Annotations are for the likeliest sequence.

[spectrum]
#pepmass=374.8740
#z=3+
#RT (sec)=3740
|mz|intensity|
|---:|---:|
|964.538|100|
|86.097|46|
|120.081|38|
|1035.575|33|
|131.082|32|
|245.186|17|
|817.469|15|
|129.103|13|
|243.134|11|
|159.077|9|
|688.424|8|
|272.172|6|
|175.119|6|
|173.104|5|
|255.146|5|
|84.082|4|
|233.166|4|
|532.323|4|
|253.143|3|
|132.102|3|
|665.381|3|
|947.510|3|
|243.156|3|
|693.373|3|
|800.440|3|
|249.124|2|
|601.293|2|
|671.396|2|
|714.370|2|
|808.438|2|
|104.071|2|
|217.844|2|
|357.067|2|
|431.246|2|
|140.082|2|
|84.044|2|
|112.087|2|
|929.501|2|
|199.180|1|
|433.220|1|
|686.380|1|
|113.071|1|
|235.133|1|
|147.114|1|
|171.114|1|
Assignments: [(175.119, "y1 +R"), (272.172, "y2 +P"), (532.323, "y4 +FL"), (688.424, "y5 +R"), (817.469, "y6 +E"), (964.538, "y7 +F"), (1035.575, "y8 +A"), (159.077, "b2 +SA"), (255.146, "y2-NH3"), (671.396, "y5-NH3"), (800.440, "y6-NH3"), (947.510, "y7-NH3"), (131.082, "a2"), (433.220, "int FER"), (84.044, "immonium E-H2O"), (86.097, "immonium L/I"), (112.087, "immonium R-NH3"), (120.081, "immonium F")]
Assignment: SAFERFLPR
Match confidence: 0.99
PTMs: none | Formula: C52H79N15O13 | Calculated mass: 1121.5982 Da | Precursor mass error: +1.8 ppm | Cleavages seen: 7 of 8 | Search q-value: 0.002 | From protein: mRNA (2'-O-methyladenosine-N(6)-)-methyltransferase (PCIF1, Q9H4Z3) | Species: Homo sapiens | Measured neutral mass: 1121.600 Da

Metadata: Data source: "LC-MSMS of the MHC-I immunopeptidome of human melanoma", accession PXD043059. Organism: Homo sapiens. Which protease was used? None; the peptides were measured undigested. The mass spectrometer used for acquisition was orbitrap.